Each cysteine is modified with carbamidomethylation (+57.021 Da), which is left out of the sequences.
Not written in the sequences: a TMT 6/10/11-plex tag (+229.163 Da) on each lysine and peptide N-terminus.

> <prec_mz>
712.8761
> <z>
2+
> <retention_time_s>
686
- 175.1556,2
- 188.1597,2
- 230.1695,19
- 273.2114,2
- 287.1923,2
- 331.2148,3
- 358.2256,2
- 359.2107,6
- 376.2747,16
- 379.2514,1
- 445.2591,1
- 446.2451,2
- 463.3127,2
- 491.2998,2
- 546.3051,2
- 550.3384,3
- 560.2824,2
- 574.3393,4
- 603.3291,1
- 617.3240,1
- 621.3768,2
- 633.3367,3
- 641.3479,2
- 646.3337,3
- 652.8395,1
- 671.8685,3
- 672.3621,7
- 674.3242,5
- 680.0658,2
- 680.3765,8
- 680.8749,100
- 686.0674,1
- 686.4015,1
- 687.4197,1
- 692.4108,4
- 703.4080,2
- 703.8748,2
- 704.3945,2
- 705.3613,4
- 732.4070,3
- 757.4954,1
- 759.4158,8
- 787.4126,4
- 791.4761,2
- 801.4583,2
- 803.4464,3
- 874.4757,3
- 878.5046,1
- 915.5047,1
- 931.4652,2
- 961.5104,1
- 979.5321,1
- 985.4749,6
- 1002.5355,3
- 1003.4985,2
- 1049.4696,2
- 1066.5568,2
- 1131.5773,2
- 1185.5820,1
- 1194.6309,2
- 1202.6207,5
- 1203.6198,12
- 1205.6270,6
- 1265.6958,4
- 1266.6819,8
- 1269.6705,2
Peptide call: ESNNIM[+15.9949]DK
Certainty: strong
Molecular formula: C53[13C]8H103N13[15N]2O21S; Share of listed intensity explained: 61%; Bonds covered: 7 of 7; Organism: Gallus gallus
Fragment matches: 376.27 y1, 491.30 y2, 359.21 b1, 446.25 b2, 560.28 b3, 674.32 b4, 787.41 b5, 1049.47 b7, 574.34 y3-CH4SO, 687.42 y4-CH4SO, 801.46 y5-CH4SO, 915.50 y6-CH4SO, 961.51 y6-H2O, 1002.54 y7-CH4SO, 985.47 b7-CH4SO, 331.21 a1, 646.33 a4, 759.42 a5, 680.87 precursor-CH4SO²⁺, 703.87 precursor-H2O²⁺, 230.17 cleaved tag

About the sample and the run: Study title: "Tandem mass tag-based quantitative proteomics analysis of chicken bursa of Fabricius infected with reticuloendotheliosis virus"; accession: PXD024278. Source organism: Gallus gallus. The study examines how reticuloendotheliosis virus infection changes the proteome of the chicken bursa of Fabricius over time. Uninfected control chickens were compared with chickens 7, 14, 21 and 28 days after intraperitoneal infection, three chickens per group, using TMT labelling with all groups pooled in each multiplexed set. Sample conditions: strain: specific-pathogen-free chicken; material: bursa of Fabricius; fraction: 5. Proteins were digested with trypsin. Run on Q Exactive Plus, fragmented with HCD.